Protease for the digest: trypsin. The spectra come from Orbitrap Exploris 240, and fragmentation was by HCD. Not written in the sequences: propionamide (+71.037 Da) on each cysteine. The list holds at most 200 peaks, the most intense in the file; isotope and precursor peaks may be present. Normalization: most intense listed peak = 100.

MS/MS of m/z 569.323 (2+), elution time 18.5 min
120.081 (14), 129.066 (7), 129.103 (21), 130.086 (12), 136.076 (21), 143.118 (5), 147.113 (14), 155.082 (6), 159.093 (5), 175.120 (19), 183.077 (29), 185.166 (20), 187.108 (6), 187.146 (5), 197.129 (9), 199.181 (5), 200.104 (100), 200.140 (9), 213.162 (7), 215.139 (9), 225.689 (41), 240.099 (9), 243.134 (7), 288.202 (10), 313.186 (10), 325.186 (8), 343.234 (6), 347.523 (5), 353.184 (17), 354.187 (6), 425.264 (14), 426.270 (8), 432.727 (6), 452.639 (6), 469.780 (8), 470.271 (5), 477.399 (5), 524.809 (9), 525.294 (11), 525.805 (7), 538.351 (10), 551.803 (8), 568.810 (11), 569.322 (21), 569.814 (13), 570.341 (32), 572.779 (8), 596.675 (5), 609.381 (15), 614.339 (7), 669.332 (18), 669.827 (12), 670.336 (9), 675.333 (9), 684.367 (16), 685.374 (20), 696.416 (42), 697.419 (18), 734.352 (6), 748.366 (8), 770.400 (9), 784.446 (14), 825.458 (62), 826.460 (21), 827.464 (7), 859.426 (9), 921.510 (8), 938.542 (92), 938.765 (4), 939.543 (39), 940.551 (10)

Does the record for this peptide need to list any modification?
No, there is none to report.

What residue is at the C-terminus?
Arginine, written R.

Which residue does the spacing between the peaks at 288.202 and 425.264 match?
Subtraction gives 137.062, which matches the residue mass of histidine (H) (137.059).

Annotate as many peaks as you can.
mz,ion
175.120,y1 +R
288.202,y2 +L
425.264,y3 +H
538.351,y4 +L
609.381,y5 +A
696.416,y6 +S
825.458,y7 +E
938.542,y8 +L
469.780,y8²⁺
200.104,b2 +AQ
313.186,b3 +L
921.510,y8-NH3
524.809,y9-H2O²⁺
525.294,y9-NH3²⁺
183.077,b2-NH3
569.322,parent²⁺
215.139,int. LE-CO
243.134,int. LE
426.270,y3+i
697.419,y6+i
826.460,y7+i
827.464,y7+2i
939.543,y8+i
940.551,y8+2i

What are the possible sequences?
AQLESALHLR, firm, 99%

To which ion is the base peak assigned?
The m/z 200.104 peak is b2, meaning the first 2 residues (AQ), charge 1+.

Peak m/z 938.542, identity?
m/z: 938.542 | Ion: y8 | Description: the last 8 residues (LESALHLR), charge 1+